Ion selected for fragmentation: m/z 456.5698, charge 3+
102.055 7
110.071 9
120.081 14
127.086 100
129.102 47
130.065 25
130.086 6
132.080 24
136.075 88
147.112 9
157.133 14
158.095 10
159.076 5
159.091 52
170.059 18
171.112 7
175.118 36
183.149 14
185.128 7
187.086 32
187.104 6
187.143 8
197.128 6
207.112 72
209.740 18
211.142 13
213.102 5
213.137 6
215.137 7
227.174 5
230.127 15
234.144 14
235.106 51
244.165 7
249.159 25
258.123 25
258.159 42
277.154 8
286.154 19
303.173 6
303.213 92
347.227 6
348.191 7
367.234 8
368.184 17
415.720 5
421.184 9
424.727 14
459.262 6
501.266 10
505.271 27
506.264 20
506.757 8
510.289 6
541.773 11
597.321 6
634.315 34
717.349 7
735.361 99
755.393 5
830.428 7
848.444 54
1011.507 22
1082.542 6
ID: VWAYLTESDKR, probability 0.98
PTMs: none; Monoisotopic mass: 1366.6881 Da; Matched intensity: 64%; Bond coverage: 8 of 10; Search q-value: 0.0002
Ion assignments: 735.361 (y6) | 303.213 (y2) | 136.075 (imm Y) | 207.112 (internal AY-CO) | 848.444 (y7) | 159.091 (imm W) | 235.106 (internal AY) | 258.159 (a2) | 175.118 (y1) | 634.315 (y5) | 505.271 (y4) | 249.159 (internal YL-CO) | 258.123 (internal WA) | 1011.507 (y8) | 286.154 (b2) | 368.184 (y6(2+)) | 230.127 (internal WA-CO) | 424.727 (y7(2+)) | 541.773 (y9(2+)) | 421.184 (internal WAY) | 277.154 (internal YL) | 187.143 (internal LT-CO) | 348.191 (internal AYL) | 215.137 (internal LT) | 102.055 (imm E) | 717.349 (y6-H2O) | 830.428 (y7-H2O) | 197.128 (internal LT-H2O) | 1082.542 (y9) | 415.720 (y7-H2O(2+))

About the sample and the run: Proteins were cut into peptides with trypsin. Data were collected on Q Exactive HF.